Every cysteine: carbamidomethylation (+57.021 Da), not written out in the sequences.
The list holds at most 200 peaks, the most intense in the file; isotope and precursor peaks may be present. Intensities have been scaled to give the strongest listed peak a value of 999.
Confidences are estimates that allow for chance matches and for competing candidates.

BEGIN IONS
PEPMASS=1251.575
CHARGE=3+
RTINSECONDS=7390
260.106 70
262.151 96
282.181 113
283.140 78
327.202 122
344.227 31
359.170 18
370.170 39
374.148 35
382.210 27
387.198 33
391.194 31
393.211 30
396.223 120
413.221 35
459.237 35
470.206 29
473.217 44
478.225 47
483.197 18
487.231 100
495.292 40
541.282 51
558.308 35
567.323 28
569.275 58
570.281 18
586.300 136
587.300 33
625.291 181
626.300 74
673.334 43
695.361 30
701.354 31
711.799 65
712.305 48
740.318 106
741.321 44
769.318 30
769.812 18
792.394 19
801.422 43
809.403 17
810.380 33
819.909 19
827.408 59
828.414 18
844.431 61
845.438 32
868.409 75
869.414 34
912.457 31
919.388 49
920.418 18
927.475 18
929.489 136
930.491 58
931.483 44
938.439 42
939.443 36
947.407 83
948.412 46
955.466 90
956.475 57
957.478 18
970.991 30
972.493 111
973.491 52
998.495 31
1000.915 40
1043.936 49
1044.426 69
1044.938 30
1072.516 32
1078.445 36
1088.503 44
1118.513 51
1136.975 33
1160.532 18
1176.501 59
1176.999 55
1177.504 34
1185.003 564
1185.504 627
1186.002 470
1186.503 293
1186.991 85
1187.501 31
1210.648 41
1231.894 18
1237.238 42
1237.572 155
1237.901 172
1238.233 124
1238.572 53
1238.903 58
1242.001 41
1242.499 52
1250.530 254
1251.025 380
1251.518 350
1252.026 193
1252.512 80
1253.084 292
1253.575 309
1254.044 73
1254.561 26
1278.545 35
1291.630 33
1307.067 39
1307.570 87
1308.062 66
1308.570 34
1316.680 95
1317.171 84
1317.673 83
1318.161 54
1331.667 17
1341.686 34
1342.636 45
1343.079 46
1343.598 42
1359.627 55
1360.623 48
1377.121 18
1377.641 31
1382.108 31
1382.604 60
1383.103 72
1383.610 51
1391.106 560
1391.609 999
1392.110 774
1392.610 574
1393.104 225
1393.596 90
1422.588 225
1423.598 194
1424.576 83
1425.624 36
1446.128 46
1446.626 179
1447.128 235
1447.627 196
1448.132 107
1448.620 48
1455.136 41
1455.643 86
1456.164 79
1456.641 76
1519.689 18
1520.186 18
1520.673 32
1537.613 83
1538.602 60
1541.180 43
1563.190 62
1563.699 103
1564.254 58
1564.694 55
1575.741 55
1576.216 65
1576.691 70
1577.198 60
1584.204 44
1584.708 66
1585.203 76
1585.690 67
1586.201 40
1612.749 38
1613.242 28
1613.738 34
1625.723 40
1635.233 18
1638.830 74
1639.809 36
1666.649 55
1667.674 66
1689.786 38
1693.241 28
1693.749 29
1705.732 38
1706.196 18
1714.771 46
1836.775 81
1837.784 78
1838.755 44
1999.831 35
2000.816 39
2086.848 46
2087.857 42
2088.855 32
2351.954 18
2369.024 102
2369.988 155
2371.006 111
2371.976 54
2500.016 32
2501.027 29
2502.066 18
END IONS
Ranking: {"LNVCVSK(carb)QPAIMPGQSYGLEDGSCSYKDFSESR": "secure"}
Chemical formula: C158H246N44O56S3; Monoisotopic mass: 3751.6916 Da; Protein: Heterogeneous nuclear ribonucleoprotein L (HNRNPL, P14866); Observed mass: 3751.703 Da; Stretches of unproven order: L1-V3, P9-A10, P13-Q15, G18-L19, G22-S23, S25-Y26, S32-R33
Annotation:
262.15 y(2) +SR
391.19 y(3) +E
478.23 y(4) +S
625.29 y(5) +F
740.32 y(6) +D
868.41 y(7) +K
1118.51 y(9) +SY
1278.55 y(10) +C
1422.59 y(12) +GS
711.80 y(12)^2+
1537.61 y(13) +D
769.32 y(13)^2+
1666.65 y(14) +E
1836.78 y(16) +GL
1999.83 y(17) +Y
2086.85 y(18) +S
1043.94 y(18)^2+
2369.02 y(21) +PGQ
1185.00 y(21)^2+
2500.02 y(22) +M
1307.07 y(23)^2+ +I
1391.11 y(25)^2+ +PA
1455.14 y(26)^2+ +Q
1584.20 y(28)^2+ +SK(carb)
327.20 b(3) +LNV
487.23 b(4) +C
586.30 b(5) +V
673.33 b(6) +S
844.43 b(7) +K(carb)
972.49 b(8) +Q
2351.95 y(21)-17
1176.50 y(21)-17^2+
1242.00 y(22)-17^2+
1382.11 y(25)-18^2+
1382.60 y(25)-17^2+
1446.13 y(26)-18^2+
1446.63 y(26)-17^2+
470.21 b(4)-17
569.28 b(5)-17
827.41 b(7)-17
955.47 b(8)-17
459.24 a(4)
558.31 a(5)
260.11 internal VC
282.18 internal PAI
283.14 internal PGQ
370.17 internal PGQS
374.15 internal NVC
387.20 internal SK(carb)Q
413.22 internal PAIM
473.22 internal NVCV
570.28 b(5)-17 13C
587.30 b(5) 13C
626.30 y(5) 13C
712.31 y(12)^2+ 13C
741.32 y(6) 13C
828.41 b(7)-17 13C
845.44 b(7) 13C
869.41 y(7) 13C
956.48 b(8)-17 13C
957.48 b(8)-17 13C2
973.49 b(8) 13C
1177.00 y(21)-17^2+ 13C
1177.50 y(21)-17^2+ 13C2
1185.50 y(21)^2+ 13C
1186.00 y(21)^2+ 13C2
1186.50 y(21)^2+ 13C3
1242.50 y(22)-17^2+ 13C
1307.57 y(23)^2+ 13C
1308.06 y(23)^2+ 13C2
1308.57 y(23)^2+ 13C3
1383.10 y(25)-17^2+ 13C
1383.61 y(25)-17^2+ 13C2
1391.61 y(25)^2+ 13C
1392.11 y(25)^2+ 13C2
1392.61 y(25)^2+ 13C3
1423.60 y(12) 13C
1447.13 y(26)-17^2+ 13C
1447.63 y(26)-17^2+ 13C2
1448.13 y(26)-17^2+ 13C3
1455.64 y(26)^2+ 13C
1584.71 y(28)^2+ 13C
1585.20 y(28)^2+ 13C2
1837.78 y(16) 13C
2087.86 y(18) 13C
2088.86 y(18) 13C2
2501.03 y(22) 13C

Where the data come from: Biological source: Homo sapiens. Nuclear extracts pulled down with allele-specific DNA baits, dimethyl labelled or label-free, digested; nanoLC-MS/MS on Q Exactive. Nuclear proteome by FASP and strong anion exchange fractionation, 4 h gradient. Experimental condition: strain: LoVo. The proteins underwent trypsin digestion. Fragmentation: HCD.